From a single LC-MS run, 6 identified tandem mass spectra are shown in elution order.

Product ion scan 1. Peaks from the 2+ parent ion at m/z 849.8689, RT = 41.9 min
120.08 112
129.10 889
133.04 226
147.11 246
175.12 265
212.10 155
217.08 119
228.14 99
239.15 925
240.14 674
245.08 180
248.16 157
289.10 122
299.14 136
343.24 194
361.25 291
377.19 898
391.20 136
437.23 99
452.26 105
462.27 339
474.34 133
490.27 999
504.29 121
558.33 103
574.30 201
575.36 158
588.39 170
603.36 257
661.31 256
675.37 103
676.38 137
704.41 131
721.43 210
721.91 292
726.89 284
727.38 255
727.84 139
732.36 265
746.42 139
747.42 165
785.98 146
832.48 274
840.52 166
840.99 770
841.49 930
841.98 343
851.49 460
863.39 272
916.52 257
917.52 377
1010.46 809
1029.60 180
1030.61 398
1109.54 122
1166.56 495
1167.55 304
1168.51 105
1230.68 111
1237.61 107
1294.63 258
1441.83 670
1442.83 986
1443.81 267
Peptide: DEC(cam)GAGVFMASHFDR
Assignment confidence: 99%
Not ruled out: none
Monoisotopic mass: 1697.6926 Da
Marked peaks:
ion	m/z
y1	175.12
y3	437.23
y5	661.31
y6	732.36
y7	863.39
y8	1010.46
y9	1109.54
y10	1166.56
y11	1237.61
y12	1294.63
y13^2	727.84
b2	245.08
a2	217.08
imm. F	120.08
imm. C(cam)	133.04

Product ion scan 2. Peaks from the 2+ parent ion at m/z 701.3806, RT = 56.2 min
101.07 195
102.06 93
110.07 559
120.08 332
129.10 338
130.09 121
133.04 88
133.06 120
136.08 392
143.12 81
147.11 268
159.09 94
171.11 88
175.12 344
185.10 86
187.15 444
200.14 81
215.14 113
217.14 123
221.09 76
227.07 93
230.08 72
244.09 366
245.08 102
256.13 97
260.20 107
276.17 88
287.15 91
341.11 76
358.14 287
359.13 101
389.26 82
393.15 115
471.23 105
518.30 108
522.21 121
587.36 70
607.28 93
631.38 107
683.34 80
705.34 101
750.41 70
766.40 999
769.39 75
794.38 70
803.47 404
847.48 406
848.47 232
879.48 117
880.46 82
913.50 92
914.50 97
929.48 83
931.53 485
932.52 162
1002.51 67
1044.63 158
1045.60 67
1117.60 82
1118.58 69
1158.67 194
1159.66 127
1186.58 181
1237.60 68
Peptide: DQNLQTALELTR
Assignment confidence: 99%
Not ruled out: none
Monoisotopic mass: 1400.7260 Da
Marked peaks:
ion	m/z
y1	175.12
y2	276.17
y3	389.26
y4	518.30
y5	631.38
y7	803.47
y8	931.53
y9	1044.63
y10	1158.67
b2	244.09
b3	358.14
b4	471.23
y8-18	913.50
y8-17	914.50
b2-17	227.07
b3-17	341.11
imm. Q	101.07
imm. E	102.06

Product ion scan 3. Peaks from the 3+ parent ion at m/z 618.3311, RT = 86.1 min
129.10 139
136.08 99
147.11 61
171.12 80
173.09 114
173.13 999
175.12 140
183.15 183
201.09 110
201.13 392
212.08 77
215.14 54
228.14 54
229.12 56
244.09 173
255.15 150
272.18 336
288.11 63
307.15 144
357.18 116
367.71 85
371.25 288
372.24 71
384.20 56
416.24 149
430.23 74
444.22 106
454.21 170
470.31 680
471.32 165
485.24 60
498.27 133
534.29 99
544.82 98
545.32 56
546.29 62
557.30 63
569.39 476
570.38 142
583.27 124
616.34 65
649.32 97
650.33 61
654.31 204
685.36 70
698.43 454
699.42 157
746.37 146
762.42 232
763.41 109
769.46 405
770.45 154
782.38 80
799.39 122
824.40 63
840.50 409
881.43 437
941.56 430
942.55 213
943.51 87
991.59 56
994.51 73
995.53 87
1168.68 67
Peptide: LDKEYLPIGGLAEFC(cam)K
Assignment confidence: 99%
Not ruled out: none
Monoisotopic mass: 1851.9441 Da
Marked peaks:
ion	m/z
y1	147.11
y2	307.15
y3	454.21
y4	583.27
y5	654.31
y7	824.40
y8	881.43
y9	994.51
y10^2	546.29
b2	229.12
b5	649.32
b6	762.42
b7^2	430.23
y1-18	129.10
a2	201.13
imm. Y	136.08

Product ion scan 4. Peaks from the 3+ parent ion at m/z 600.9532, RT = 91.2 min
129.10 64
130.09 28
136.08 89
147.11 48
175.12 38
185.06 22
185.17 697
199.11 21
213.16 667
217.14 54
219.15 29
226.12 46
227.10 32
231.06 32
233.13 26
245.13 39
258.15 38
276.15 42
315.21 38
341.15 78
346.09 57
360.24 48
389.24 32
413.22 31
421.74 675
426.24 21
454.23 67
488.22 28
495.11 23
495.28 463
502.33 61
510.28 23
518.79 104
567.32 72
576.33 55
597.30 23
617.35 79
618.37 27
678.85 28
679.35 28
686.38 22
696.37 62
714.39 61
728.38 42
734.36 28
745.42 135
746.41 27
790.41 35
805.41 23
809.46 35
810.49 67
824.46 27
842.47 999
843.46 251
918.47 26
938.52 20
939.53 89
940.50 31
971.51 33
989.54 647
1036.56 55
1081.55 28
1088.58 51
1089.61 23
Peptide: DDDVFQYLAHTYASR
Assignment confidence: 85%
Not ruled out: something unlisted (confidence 15%)
Monoisotopic mass: 1799.8115 Da
Marked peaks:
ion	m/z
y1	175.12
y5	597.30
y6	734.36
y7	805.41
y8	918.47
y9	1081.55
y11^2	678.85
y12^2	728.38
b2	231.06
b3	346.09
imm. Y	136.08
y11^2 13C	679.35

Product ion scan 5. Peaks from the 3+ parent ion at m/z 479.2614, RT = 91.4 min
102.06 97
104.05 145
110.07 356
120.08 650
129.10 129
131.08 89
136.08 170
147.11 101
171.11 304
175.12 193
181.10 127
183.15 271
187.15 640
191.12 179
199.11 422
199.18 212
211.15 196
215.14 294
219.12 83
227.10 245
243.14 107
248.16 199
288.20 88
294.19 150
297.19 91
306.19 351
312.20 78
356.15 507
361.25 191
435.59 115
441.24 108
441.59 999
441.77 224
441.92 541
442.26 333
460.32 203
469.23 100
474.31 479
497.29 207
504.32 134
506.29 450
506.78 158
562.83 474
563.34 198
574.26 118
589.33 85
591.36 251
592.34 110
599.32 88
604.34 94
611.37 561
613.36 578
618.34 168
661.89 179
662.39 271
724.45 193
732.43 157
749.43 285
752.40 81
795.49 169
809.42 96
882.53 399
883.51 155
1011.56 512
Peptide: FAPEEISAMVLTK
Assignment confidence: 99%
Not ruled out: none
Monoisotopic mass: 1434.7429 Da
Marked peaks:
ion	m/z
y1	147.11
y2	248.16
y3	361.25
y4	460.32
y5	591.36
y7	749.43
b2	219.12
b5	574.26
y1-18	129.10
a2	191.12
imm. E	102.06
imm. M	104.05
imm. F	120.08

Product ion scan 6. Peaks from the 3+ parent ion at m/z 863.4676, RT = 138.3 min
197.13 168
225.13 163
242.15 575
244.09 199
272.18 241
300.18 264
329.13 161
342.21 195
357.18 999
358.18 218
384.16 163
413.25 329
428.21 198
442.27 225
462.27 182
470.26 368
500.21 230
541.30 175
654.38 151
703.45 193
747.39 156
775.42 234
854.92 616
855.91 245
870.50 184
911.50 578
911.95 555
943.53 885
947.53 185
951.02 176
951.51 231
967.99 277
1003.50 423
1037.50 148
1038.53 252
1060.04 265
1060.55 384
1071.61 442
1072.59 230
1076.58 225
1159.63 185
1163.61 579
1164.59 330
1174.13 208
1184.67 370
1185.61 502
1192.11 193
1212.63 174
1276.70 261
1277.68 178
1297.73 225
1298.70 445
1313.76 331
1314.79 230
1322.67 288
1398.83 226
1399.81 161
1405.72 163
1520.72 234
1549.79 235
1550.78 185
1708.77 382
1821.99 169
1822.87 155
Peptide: LQDIIAILGMDELSEEDKLTVSR
Assignment confidence: 99%
Not ruled out: none
Monoisotopic mass: 2587.3415 Da
Marked peaks:
ion	m/z
y4	462.27
y6	703.45
y8	947.53
y9	1076.58
y10	1163.61
y11	1276.70
y12	1405.72
y13	1520.72
y15^2	854.92
y17^2	967.99
y18^2	1003.50
y19^2	1060.04
y21^2	1174.13
b2	242.15
b3	357.18
b4	470.26
b6	654.38
b2-17	225.13
DII internal	342.21

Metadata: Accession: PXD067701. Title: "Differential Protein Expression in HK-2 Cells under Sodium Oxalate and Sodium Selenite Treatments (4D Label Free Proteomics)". The sample originates from Homo sapiens. Sample details: strain: HK-2; material: cells. The protease used was trypsin. The instrument in this experiment was Q Exactive; ions were fragmented by HCD.